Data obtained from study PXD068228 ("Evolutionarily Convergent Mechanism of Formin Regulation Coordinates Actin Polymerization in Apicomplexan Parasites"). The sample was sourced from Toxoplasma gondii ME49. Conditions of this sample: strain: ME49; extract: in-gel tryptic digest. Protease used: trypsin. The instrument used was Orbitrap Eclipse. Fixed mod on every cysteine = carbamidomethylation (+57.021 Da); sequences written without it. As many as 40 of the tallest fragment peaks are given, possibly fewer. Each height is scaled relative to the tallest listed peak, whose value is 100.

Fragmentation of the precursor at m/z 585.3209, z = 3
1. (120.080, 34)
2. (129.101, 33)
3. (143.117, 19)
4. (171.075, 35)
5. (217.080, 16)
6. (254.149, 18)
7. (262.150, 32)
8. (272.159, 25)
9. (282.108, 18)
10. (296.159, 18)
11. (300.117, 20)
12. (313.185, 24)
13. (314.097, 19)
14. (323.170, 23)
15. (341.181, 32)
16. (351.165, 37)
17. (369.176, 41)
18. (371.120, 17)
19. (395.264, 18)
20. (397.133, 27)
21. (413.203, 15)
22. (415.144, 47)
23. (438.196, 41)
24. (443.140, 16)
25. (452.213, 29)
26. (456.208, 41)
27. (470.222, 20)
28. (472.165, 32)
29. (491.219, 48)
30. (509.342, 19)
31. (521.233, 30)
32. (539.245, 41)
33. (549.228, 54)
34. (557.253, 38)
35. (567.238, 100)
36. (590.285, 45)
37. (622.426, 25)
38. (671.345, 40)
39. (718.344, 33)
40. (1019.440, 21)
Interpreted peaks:
262.150 y(2) +SR
491.219 y(4) +ND
590.285 y(5) +V
718.344 y(6) +Q
1019.440 y(9) +DGE
509.342 b(5)
622.426 b(6) +L
351.165 y(6)-NH3 2+
395.264 int PIAL
Sequences that fit: {"KVPIALLDGEQVNDSR": "very likely, 90%"}
Modifications: none
Calculated mass: 1752.9370 Da
Intensity explained: 22%
Bond coverage: 7 of 15
Taxon: Toxoplasma gondii
Observed mass: 1752.941 Da
Order not fixed by the main ion series: K1-A5, D8-E10, N13-D14, S15-R16